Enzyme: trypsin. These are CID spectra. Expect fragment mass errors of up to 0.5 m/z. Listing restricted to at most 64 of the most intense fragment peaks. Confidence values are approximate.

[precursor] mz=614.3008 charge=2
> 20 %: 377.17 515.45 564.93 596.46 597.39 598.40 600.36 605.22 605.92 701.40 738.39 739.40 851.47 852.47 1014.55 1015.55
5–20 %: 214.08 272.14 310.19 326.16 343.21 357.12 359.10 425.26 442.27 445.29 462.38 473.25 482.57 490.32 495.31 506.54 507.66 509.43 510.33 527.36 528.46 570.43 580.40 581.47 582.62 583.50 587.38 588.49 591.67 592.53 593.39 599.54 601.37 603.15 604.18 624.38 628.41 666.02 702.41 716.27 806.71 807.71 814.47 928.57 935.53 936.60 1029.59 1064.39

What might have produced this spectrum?
VNYLNENAYK (very high)

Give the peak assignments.
b2: 214.08
y2: 310.19
b3-H2O: 359.10
b3: 377.17
a4: 462.38
b4-NH3: 473.25
b4: 490.32
y4: 495.31
y9++: 564.93
b5-NH3: 587.38
prec-H2O++: 605.22
y5: 624.38
b6-NH3: 716.27
y6: 738.39
y6 M+1: 739.40
y7: 851.47
y7 M+1: 852.47
y8: 1014.55
y8 M+1: 1015.55

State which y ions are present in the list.
y2, y4, y5, y6, y7, y8 and y9.

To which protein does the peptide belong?
DNA polymerase I (polA, A0A1M5SWL2, Butyrivibrio fibrisolvens), residues 264 to 273.

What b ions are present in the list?
b2, b3 and b4.

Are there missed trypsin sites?
It has none.